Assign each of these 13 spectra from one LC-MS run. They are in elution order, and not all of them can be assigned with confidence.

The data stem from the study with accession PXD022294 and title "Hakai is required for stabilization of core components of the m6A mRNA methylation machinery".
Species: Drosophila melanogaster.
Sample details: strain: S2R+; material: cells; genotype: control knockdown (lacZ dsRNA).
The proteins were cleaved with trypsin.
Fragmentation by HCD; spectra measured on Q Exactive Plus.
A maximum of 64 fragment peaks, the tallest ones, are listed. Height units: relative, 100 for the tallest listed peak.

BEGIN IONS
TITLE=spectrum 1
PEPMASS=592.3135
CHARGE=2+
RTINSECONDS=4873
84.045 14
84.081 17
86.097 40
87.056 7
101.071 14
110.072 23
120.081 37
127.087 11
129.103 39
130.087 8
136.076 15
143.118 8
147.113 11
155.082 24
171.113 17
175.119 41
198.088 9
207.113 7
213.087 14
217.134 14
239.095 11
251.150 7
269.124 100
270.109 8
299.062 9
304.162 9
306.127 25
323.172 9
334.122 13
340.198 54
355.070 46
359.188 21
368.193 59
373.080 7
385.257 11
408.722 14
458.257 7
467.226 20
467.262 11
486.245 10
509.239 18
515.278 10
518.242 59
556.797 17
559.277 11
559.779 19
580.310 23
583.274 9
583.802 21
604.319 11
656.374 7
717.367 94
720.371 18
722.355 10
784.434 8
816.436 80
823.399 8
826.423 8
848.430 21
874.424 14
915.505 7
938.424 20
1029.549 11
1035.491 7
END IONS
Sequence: (+26.02)-AGNVVHLYER (0.65)
Fragment assignments: 84.045 E-H2O immonium; 86.097 L/I immonium; 87.056 N immonium; 110.072 H immonium; 127.087 a2; 136.076 Y immonium; 155.082 b2; 175.119 y1; 251.150 internal-HL; 269.124 b3; 304.162 y2; 340.198 a4; 359.188 y5^2; 368.193 b4; 408.722 y6^2; 458.257 y7^2; 467.226 y3; 467.262 b5; 515.278 y8^2; 580.310 y4; 583.802 p-NH3^2; 604.319 b6; 717.367 y5; 816.436 y6; 915.505 y7; 1029.549 y8

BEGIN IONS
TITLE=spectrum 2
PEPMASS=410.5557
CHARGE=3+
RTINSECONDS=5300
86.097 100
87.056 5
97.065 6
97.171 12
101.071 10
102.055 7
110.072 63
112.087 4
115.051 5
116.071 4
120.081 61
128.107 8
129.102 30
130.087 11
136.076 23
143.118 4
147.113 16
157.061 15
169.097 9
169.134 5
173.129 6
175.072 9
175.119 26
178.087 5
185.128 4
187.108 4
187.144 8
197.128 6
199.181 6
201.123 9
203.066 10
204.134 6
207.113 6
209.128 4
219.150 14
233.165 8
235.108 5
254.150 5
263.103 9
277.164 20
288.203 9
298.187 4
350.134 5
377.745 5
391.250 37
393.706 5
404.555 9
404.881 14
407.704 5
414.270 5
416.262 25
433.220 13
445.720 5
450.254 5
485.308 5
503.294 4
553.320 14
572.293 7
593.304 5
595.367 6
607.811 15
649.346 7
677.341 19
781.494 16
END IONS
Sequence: (+42.01)-YRAPFHQLR (0.70)
Fragment assignments: 86.097 L/I immonium; 101.071 Q immonium; 110.072 H immonium; 112.087 R-NH3 immonium; 120.081 F immonium; 136.076 Y immonium; 169.097 internal-AP; 175.119 y1; 178.087 a1; 277.164 y4^2; 288.203 y2; 404.555 p-H2O^3; 404.881 p-NH3^3; 407.704 b6^2; 416.262 y3; 433.220 b3; 553.320 y4; 649.346 a5; 677.341 b5

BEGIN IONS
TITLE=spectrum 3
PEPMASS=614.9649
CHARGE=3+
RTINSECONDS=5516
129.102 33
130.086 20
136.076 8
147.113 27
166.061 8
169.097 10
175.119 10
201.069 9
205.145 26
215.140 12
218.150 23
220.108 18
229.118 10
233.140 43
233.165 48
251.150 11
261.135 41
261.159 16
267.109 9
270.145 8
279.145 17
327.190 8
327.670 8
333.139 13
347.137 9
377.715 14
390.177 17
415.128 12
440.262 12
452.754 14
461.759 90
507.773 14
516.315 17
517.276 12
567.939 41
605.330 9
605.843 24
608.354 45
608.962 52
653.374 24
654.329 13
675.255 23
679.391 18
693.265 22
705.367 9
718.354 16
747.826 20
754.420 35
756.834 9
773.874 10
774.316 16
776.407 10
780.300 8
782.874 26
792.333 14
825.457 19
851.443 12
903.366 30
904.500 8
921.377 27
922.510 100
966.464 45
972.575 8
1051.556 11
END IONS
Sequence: (+42.01)-VHEGC(+125.05)VEPATHNALAK (0.85)
Calculated monoisotopic mass: 1841.8730 Da
Backbone bonds with an ion: 13 of 15
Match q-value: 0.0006
Fragment assignments: 129.102 y1-H2O; 130.086 y1-NH3; 147.113 y1; 169.097 internal-PA; 218.150 y2; 229.118 internal-VE; 251.150 a2; 261.135 b2-H2O; 267.109 internal-HE; 270.145 internal-PAT; 279.145 b2; 327.190 y6^2; 347.137 b5^2; 377.715 y7^2; 390.177 b3-H2O; 415.128 internal-EGC(+125.05); 452.754 y9-H2O^2; 461.759 y9^2; 516.315 y5; 517.276 y10-H2O^2; 567.939 y15^3; 608.962 p-H2O^3; 653.374 y6; 675.255 b5-H2O; 693.265 b5; 718.354 y13^2; 747.826 b13-H2O^2; 754.420 y7; 756.834 b13^2; 773.874 y14-H2O^2; 782.874 y14^2; 792.333 b6; 825.457 y8; 903.366 b7-H2O; 904.500 y9-H2O; 921.377 b7; 922.510 y9; 1051.556 y10

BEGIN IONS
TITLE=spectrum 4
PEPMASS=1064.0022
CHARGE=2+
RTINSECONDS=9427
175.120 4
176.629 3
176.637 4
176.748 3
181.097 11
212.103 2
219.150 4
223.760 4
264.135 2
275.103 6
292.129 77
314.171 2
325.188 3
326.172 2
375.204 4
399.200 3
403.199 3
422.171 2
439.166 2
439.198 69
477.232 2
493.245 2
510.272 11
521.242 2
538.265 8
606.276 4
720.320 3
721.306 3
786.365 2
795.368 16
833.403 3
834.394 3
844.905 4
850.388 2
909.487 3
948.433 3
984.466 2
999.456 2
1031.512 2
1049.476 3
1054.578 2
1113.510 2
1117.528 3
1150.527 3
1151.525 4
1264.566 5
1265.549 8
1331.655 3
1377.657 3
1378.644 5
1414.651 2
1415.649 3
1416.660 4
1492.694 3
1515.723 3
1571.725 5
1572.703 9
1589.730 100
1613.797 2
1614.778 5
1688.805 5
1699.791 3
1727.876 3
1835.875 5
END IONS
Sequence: YQFVPNIN(+0.98)TTDLNENSEK (0.50) or YQFVPN(+0.98)INTTDLNENSEK (0.50)
Localization is not certain.
Fragment assignments for the first candidate: 212.103 internal-PN; 264.135 a2; 275.103 b2-NH3; 292.129 b2; 325.188 internal-PNI; 375.204 internal-QFV; 422.171 b3-NH3; 439.198 b3; 477.232 y4; 510.272 a4; 521.242 b4-NH3; 538.265 b4; 606.276 y5; 720.320 y6; 786.365 y14-H2O^2; 795.368 y14^2; 833.403 y7; 844.905 y15^2; 948.433 y8; 1049.476 y9; 1150.527 y10; 1151.525 y10 isotope; 1265.549 y11; 1378.644 y12; 1492.694 y13; 1571.725 y14-H2O; 1572.703 y14-NH3; 1589.730 y14; 1688.805 y15; 1835.875 y16

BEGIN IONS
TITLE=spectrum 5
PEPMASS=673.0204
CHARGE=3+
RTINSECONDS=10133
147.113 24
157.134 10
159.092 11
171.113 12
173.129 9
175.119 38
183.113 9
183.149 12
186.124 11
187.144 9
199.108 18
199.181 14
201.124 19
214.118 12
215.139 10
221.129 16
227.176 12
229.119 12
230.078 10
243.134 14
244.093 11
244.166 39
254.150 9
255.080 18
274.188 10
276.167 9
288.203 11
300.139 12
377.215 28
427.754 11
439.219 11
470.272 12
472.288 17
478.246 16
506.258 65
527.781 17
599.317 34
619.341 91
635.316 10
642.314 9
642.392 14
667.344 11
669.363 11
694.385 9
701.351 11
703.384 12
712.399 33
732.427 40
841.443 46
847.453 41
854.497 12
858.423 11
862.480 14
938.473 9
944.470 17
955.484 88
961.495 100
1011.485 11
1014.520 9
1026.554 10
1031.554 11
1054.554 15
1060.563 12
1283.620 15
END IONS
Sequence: ERLAELENVNDLLETTR isolated at M+2 (0.99)
Calculated monoisotopic mass: 2014.0331 Da
Backbone bonds with an ion: 13 of 16
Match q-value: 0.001
Fragment assignments: 175.119 y1; 186.124 internal-NV-CO; 199.181 internal-LL-CO; 201.124 internal-DL-CO; 214.118 internal-NV; 215.139 internal-EL-CO; 227.176 internal-LL; 229.119 internal-DL; 230.078 internal-ND; 243.134 internal-EL; 244.093 internal-EN; 276.167 y2; 377.215 y3; 470.272 b4; 478.246 b8^2; 506.258 y4; 527.781 b9^2; 599.317 b5; 619.341 y5; 642.314 b11^2; 694.385 b6-H2O; 712.399 b6; 732.427 y6; 841.443 b7; 847.453 y7; 944.470 y8-NH3; 955.484 b8; 961.495 y8; 1026.554 a9; 1054.554 b9; 1060.563 y9; 1283.620 b11

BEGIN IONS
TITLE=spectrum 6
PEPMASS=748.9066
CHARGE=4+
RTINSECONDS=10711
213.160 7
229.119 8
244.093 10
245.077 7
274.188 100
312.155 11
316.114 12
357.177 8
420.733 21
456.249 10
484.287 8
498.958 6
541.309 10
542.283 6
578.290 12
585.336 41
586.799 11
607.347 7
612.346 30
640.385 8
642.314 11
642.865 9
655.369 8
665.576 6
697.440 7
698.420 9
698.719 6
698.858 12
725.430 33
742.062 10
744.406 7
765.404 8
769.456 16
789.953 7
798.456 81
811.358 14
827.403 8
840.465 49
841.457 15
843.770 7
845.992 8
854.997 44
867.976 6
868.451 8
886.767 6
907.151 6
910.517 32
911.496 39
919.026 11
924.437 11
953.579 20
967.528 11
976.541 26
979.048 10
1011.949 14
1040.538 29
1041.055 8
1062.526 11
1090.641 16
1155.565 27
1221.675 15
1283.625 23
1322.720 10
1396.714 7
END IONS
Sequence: LRDVGALDAEDQLTPLGHHLAALPVDVR isolated at M+1 (0.99)
Calculated monoisotopic mass: 2990.5938 Da
Backbone bonds with an ion: 18 of 27
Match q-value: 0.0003
Fragment assignments: 229.119 internal-LD; 244.093 internal-DQ; 245.077 internal-ED; 274.188 y2; 312.155 internal-PVD; 316.114 internal-DAE; 357.177 internal-DQL; 420.733 b8^2; 456.249 b9^2; 484.287 b4; 498.958 y14^3; 541.309 b5; 542.283 internal-PLGHH; 578.290 b11^2; 585.336 y5; 612.346 b6; 642.314 b12^2; 642.865 y12^2; 655.369 internal-PLGHHL; 697.440 a7; 698.420 y6; 698.858 b13^2; 725.430 b7; 744.406 p-NH3^4; 765.404 b22^3; 769.456 y7; 798.456 y15^2; 840.465 b8; 845.992 y16-H2O^2; 854.997 y16^2; 910.517 y17-NH3^2; 911.496 b9; 919.026 y17^2; 953.579 y9; 967.528 y18-H2O^2; 976.541 y18^2; 1040.538 b10; 1041.055 y19^2; 1090.641 y10; 1155.565 b11; 1283.625 b12; 1396.714 b13

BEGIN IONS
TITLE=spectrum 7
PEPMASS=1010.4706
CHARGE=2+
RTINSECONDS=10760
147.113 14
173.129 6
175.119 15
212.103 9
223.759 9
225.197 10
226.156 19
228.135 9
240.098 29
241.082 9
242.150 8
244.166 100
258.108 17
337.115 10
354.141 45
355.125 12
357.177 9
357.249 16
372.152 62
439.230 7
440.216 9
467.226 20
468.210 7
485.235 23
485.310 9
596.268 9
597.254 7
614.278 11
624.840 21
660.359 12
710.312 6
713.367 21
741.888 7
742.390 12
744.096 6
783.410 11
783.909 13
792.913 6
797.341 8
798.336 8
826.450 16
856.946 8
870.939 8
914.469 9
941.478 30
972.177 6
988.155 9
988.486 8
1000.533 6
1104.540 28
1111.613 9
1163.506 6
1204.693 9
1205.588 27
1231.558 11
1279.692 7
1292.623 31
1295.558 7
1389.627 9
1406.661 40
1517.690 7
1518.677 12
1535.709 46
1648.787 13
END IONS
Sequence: unknown

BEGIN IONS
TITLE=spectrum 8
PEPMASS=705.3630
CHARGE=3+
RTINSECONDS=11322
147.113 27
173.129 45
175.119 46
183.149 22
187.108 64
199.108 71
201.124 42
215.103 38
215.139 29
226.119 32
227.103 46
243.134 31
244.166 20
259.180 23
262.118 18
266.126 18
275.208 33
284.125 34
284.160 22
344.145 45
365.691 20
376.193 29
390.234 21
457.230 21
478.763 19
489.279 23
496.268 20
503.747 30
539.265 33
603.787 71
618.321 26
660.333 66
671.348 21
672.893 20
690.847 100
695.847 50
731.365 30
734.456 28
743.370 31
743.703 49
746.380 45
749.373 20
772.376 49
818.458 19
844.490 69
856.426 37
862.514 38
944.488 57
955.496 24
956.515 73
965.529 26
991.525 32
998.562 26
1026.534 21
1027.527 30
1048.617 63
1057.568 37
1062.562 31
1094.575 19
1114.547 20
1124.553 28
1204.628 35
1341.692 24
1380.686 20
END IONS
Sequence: (+26.02)-EAGYNVIHFTPIQELGGSR (0.90)
Calculated monoisotopic mass: 2113.0593 Da
Backbone bonds with an ion: 11 of 18
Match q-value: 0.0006
Fragment assignments: 175.119 y1; 199.108 a2; 227.103 b2; 284.125 b3; 376.193 y4; 478.763 y9^2; 489.279 y5; 618.321 y6; 671.348 y12^2; 746.380 y7; 944.488 y17^2; 956.515 y9; 1057.568 y10; 1204.628 y11; 1341.692 y12

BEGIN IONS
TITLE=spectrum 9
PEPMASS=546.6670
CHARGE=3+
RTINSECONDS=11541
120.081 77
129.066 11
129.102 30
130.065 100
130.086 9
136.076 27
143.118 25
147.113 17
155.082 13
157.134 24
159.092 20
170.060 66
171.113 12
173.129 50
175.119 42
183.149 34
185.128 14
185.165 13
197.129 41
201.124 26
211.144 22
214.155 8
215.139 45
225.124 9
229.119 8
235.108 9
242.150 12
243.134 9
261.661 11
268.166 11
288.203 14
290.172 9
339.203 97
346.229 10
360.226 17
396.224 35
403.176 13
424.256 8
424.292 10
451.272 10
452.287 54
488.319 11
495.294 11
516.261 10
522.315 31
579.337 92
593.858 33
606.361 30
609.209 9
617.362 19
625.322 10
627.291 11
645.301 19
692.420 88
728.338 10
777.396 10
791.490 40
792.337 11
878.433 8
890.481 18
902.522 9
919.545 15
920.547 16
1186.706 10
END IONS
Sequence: (+26.02)-LAQLPGIQVLGPIHR (0.85)
Calculated monoisotopic mass: 1636.9777 Da
Backbone bonds with an ion: 10 of 14
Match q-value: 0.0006
Fragment assignments: 175.119 y1; 183.149 a2; 211.144 b2; 261.661 y4^2; 268.166 internal-LPG; 290.172 y5^2; 339.203 b3; 396.224 internal-QLPG; 424.292 a4; 452.287 b4; 495.294 internal-PGIQV; 522.315 y4; 579.337 y5; 593.858 y11^2; 606.361 b6; 692.420 y6; 791.490 y7; 902.522 y8-NH3; 919.545 y8; 920.547 y8 isotope; 1186.706 y11

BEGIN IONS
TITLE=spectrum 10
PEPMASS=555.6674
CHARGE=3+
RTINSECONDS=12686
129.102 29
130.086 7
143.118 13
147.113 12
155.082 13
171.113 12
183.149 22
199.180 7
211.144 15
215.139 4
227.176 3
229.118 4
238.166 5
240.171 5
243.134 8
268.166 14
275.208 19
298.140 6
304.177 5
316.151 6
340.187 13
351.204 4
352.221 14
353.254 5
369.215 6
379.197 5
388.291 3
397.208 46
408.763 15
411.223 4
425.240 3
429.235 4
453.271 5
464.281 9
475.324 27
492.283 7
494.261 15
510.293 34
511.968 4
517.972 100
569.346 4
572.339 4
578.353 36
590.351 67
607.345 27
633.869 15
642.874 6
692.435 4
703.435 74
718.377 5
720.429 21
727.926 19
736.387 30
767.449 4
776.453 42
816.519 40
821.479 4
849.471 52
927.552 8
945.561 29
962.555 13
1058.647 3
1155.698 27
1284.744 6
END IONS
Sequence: LPGIQ(+0.98)PLEILDSIKK (0.99)
Calculated monoisotopic mass: 1663.9760 Da
Backbone bonds with an ion: 14 of 14
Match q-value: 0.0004
Fragment assignments: 129.102 y1-H2O; 130.086 y1-NH3; 143.118 internal-GI-CO; 147.113 y1; 155.082 internal-PG; 171.113 internal-GI; 183.149 a2; 199.180 internal-IL-CO; 211.144 b2; 215.139 internal-IQ(+0.98)-CO; 227.176 internal-IL; 229.118 internal-LD; 238.166 y4^2; 240.171 a3; 243.134 internal-IQ(+0.98); 268.166 b3; 275.208 y2; 298.140 internal-LDS-H2O; 316.151 internal-LDS; 340.187 internal-IQ(+0.98)P; 352.221 y6^2; 388.291 y3; 397.208 internal-PGIQ(+0.98); 408.763 y7^2; 429.235 internal-ILDS; 453.271 internal-IQ(+0.98)PL; 464.281 y8-H2O^2; 475.324 y4; 492.283 b5-H2O; 494.261 internal-PGIQ(+0.98)P; 510.293 b5; 517.972 y14^3; 569.346 y10-H2O^2; 572.339 y5-H2O; 578.353 y10^2; 590.351 y5; 607.345 b6; 633.869 y11-H2O^2; 642.874 y11^2; 692.435 a7; 703.435 y6; 720.429 b7; 727.926 y13^2; 767.449 y14-H2O^2; 776.453 y14^2; 816.519 y7; 821.479 a8; 849.471 b8; 927.552 y8-H2O; 945.561 y8; 962.555 b9; 1058.647 y9; 1155.698 y10; 1284.744 y11

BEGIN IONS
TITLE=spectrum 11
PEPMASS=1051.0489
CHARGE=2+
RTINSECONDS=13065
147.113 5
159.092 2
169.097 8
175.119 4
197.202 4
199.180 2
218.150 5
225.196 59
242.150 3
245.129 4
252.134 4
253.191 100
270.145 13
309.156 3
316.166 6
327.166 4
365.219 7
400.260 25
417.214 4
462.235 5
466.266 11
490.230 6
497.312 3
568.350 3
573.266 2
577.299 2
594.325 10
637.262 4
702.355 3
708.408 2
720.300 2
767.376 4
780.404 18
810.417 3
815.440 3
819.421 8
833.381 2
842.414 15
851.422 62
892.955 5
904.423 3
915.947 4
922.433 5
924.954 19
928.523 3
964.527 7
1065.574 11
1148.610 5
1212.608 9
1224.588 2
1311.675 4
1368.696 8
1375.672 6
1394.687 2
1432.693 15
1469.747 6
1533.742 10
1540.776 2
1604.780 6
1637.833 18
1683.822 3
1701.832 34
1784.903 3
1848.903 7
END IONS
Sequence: (+26.02)-ILFPATGYM(+15.99)TLAWQTFAK (0.75)
Fragment assignments: 147.113 y1; 159.092 W immonium; 169.097 internal-PA; 218.150 y2; 225.196 a2; 245.129 internal-FP; 252.134 internal-PAT-H2O; 253.191 b2; 270.145 internal-PAT; 316.166 internal-FPA; 327.166 internal-PATG; 365.219 y3; 400.260 b3; 417.214 internal-FPAT; 466.266 y4; 490.230 internal-PATGY; 497.312 b4; 568.350 b5; 577.299 y5-NH3; 594.325 y5; 637.262 internal-PATGYM(+15.99); 708.408 b7-H2O; 767.376 y13^2; 780.404 y6; 819.421 y15-CH4SO^2; 842.414 y15-H2O^2; 851.422 y15^2; 892.955 y16-CH4SO^2; 915.947 y16-H2O^2; 924.954 y16^2; 964.527 y8; 1065.574 y9; 1148.610 y10-CH4SO; 1212.608 y10; 1311.675 y11-CH4SO; 1368.696 y12-CH4SO; 1375.672 y11; 1432.693 y12; 1469.747 y13-CH4SO; 1533.742 y13; 1540.776 y14-CH4SO; 1604.780 y14; 1637.833 y15-CH4SO; 1683.822 y15-H2O; 1701.832 y15; 1784.903 y16-CH4SO; 1848.903 y16

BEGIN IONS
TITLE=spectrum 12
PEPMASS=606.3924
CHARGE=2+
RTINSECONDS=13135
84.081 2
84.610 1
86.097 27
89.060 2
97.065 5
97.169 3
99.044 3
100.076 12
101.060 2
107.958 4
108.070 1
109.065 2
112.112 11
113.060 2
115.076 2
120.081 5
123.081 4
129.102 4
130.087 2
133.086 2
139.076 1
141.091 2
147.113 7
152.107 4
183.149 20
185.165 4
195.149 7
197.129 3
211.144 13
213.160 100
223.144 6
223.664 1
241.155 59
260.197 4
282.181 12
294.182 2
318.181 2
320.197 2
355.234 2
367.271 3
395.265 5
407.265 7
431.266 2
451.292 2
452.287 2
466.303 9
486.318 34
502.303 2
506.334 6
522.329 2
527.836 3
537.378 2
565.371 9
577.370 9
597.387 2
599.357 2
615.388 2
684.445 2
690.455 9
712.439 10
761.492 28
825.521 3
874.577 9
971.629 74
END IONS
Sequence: (+26.02)-ITPLAIAVFLK (0.85)
Calculated monoisotopic mass: 1210.7689 Da
Backbone bonds with an ion: 9 of 10
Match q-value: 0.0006
Fragment assignments: 84.081 K-NH3 immonium; 86.097 L/I immonium; 112.112 a1; 120.081 F immonium; 129.102 y1-H2O; 130.087 y1-NH3; 147.113 y1; 183.149 internal-PL-CO; 211.144 internal-PL; 213.160 a2; 223.144 b2-H2O; 241.155 b2; 260.197 y2; 282.181 internal-PLA; 318.181 internal-AVF; 320.197 b3-H2O; 355.234 internal-AIAV; 395.265 internal-PLAI; 407.265 y3; 431.266 internal-IAVF; 451.292 b4; 466.303 internal-PLAIA; 486.318 y9^2; 506.334 y4; 522.329 b5; 527.836 y10-H2O^2; 565.371 internal-PLAIAV; 577.370 y5; 597.387 p-H2O^2; 690.455 y6; 761.492 y7; 874.577 y8; 971.629 y9

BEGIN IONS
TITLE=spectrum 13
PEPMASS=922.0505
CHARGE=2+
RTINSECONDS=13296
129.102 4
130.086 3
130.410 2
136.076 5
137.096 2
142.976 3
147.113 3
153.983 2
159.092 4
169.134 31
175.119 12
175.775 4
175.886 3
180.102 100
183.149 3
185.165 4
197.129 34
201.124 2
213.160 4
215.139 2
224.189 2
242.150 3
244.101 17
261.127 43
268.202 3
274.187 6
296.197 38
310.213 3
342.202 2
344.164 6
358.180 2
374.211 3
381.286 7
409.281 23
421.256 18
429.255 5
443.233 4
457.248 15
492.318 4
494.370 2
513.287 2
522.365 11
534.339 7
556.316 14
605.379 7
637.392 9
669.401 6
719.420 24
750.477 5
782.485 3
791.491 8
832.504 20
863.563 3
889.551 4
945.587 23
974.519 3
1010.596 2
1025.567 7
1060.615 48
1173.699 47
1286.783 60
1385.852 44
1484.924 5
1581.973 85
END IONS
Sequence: LM(+15.99)PVVLLDLLNALFVR isolated at M+1 (0.99)
Calculated monoisotopic mass: 1841.0849 Da
Backbone bonds with an ion: 14 of 15
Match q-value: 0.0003
Fragment assignments: 175.119 y1; 185.165 internal-VL-CO; 197.129 b2-CH4SO; 213.160 internal-VL; 261.127 b2; 274.187 y2; 296.197 internal-PVV; 342.202 internal-LLD; 344.164 internal-M(+15.99)PV; 358.180 b3; 409.281 internal-PVVL; 421.256 y3; 429.255 a4; 443.233 internal-M(+15.99)PVV; 457.248 b4; 492.318 b5-CH4SO; 522.365 internal-PVVLL; 534.339 y4; 556.316 b5; 605.379 y5; 637.392 internal-PVVLLD; 669.401 b6; 719.420 y6; 782.485 b7; 791.491 y14^2; 832.504 y7; 889.551 p-CH4SO^2; 945.587 y8; 1010.596 b9; 1060.615 y9; 1173.699 y10; 1286.783 y11; 1385.852 y12; 1484.924 y13; 1581.973 y14